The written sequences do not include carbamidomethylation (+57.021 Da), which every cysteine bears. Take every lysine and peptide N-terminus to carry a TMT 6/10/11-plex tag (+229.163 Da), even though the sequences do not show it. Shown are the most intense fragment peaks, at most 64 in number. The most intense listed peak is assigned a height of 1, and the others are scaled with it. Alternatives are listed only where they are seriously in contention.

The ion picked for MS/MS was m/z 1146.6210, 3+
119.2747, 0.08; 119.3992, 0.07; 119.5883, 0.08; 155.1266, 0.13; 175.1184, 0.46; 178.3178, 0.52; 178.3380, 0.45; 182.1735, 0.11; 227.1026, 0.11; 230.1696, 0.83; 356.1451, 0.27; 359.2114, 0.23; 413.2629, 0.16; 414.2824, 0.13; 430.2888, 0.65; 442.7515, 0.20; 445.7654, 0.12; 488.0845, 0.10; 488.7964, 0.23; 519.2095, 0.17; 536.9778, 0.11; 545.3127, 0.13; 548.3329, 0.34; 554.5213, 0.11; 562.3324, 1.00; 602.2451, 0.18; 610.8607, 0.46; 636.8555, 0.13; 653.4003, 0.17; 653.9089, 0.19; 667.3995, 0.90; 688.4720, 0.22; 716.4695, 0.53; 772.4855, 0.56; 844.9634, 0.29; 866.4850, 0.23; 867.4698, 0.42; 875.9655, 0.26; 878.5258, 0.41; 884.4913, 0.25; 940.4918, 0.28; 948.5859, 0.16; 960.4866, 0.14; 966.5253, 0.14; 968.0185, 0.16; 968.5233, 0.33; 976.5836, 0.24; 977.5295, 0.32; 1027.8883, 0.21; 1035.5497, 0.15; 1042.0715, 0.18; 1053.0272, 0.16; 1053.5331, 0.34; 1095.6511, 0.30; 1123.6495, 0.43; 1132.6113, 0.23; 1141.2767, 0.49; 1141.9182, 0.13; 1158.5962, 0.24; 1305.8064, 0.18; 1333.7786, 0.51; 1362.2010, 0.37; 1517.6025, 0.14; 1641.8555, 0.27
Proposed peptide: EKPYFPIPEEYTFIQNVPLEDRVR
Confidence: 90%
PTMs: only the fixed ones | Molecular formula: C155[13C]8H247N35[15N]2O44 | Calculated monoisotopic mass: 3436.8437 Da | Matched intensity: 58% | Bonds covered: 11 of 23 | Protein: Heterogeneous nuclear ribonucleoprotein U (HNRNPU, Q00839) | Taxon: Homo sapiens | Neutral mass: 3436.841 Da | Stretches of unproven order: P3-Y4, P8-E10, Y11-V17, P18-E20, R22-V23
Ion assignments: 175.1184 y1+, 227.1026 int PE, 230.1696 whole tag, 356.1451 int PEE, 359.2114 b1+, 413.2629 y3-NH3+, 430.2888 y3+, 442.7515 y7++, 488.7964 b4++, 519.2095 int PEEY, 545.3127 y4+, 562.3324 b5++, 610.8607 b6++, 667.3995 b7++, 688.4720 a2+, 716.4695 b2+, 844.9634 b10++, 866.4850 y7-H2O+, 867.4698 y7-NH3+, 884.4913 y7+, 948.5859 a4+, 966.5253 y8-NH3+, 968.0185 b12-H2O++, 968.5233 b12-H2O++ iso1, 976.5836 b4+, 1053.0272 y17++, 1053.5331 y17++ iso1, 1095.6511 a5+, 1123.6495 b5+, 1333.7786 b7+

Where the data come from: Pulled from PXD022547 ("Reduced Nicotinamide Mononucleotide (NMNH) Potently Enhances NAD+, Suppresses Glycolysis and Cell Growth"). The sample material stems from Homo sapiens. The proteins underwent trypsin digestion. Spectra were acquired by HCD fragmentation; the instrument was Orbitrap Fusion Lumos.